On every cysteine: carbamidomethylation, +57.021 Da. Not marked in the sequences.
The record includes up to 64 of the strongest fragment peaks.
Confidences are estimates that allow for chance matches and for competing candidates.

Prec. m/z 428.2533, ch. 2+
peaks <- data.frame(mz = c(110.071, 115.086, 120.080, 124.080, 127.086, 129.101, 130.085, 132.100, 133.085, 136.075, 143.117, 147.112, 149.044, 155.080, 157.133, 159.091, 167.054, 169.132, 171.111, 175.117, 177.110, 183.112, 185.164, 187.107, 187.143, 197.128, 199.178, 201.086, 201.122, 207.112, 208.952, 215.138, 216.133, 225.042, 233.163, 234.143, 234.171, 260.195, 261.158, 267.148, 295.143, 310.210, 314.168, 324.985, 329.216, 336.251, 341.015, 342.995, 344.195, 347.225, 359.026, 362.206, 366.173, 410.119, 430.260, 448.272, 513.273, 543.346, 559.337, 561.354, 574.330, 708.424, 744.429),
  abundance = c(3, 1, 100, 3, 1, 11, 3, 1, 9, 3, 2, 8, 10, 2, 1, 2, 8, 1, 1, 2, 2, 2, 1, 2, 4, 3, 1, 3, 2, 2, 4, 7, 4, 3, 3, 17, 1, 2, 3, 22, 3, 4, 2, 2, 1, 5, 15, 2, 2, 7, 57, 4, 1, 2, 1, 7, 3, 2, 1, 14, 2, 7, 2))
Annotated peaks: 147.11 y1 +K, 234.14 y2 +S, 347.23 y3 +L, 448.27 y4 +T, 561.35 y5 +L, 708.42 y6 +F, 295.14 b2 +FF, 129.10 y1-18, 130.09 y1-17, 216.13 y2-18, 329.22 y3-18, 430.26 y4-18, 543.35 y5-18, 267.15 a2, 183.11 int. LS-18, 187.14 int. LT-28, 197.13 int. LT-18, 201.12 int. LS, 215.14 int. LT, 233.16 int. FL-28, 261.16 int. FL, 344.20 int. FLT-18, 362.21 int. FLT, 120.08 F immonium
Potential peptides:
1) FFLTLSK (firm, 99%)
Modified residues: none
Elemental formula: C43H66N8O10
Precursor error: +2.2 ppm
Intensity explained: 59%
Residues the ladder does not order: none

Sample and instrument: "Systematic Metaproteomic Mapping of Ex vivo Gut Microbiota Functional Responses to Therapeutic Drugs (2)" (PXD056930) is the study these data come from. Sample details: organism: human gut metagenome; material: feces (ex vivo cultured gut microbiota). Peptides were generated by digestion with trypsin. Note that the data were acquired on Orbitrap Exploris 480 with HCD fragmentation.